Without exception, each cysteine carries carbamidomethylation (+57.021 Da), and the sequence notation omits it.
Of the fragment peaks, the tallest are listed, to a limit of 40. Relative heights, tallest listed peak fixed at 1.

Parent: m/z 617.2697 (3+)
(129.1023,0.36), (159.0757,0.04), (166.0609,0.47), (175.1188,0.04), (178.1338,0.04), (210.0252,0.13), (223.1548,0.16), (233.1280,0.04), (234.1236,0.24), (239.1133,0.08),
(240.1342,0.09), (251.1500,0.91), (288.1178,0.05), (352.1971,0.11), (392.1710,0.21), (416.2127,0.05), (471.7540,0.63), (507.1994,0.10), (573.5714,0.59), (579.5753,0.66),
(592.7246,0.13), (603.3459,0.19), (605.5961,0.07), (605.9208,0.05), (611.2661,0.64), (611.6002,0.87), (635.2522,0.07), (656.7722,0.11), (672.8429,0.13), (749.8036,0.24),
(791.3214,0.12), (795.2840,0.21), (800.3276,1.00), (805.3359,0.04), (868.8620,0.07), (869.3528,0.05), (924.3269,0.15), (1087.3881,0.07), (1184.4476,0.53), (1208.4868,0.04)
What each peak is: 175.1188 (y1 +R), 392.1710 (y3 +CG), 507.1994 (y4 +D), 635.2522 (y5 +Q), 795.2840 (y6 +C), 924.3269 (y7 +E), 1087.3881 (y8 +Y), 1184.4476 (y9 +P), 592.7246 (y9++), 656.7722 (y10++ +K), 749.8036 (y12++ +GE), 800.3276 (y13++ +T), 868.8620 (y14++ +H), 579.5753 (y14+++), 251.1500 (b2 +IH), 352.1971 (b3 +T), 791.3214 (y13-H2O++), 223.1548 (a2), 611.2661 (prec-H2O+++), 611.6002 (prec-NH3+++), 159.0757 (int. TG), 239.1133 (int. HT), 288.1178 (int. TGE), 416.2127 (int. TGEK)
Leading candidate: IHTGEKPYECQDCGR [0.98]
Mods: only the fixed ones; Bonds covered: 12 of 14; Protein match: Zinc finger protein 8 (ZNF8, P17098); Residues: 334-348; Protein's organism: Homo sapiens; Neutral mass: 1848.787 Da

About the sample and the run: The biological source of the sample is Homo sapiens. The peptides result from digestion with trypsin. Instrument used: Q Exactive. Fragmentation used: HCD.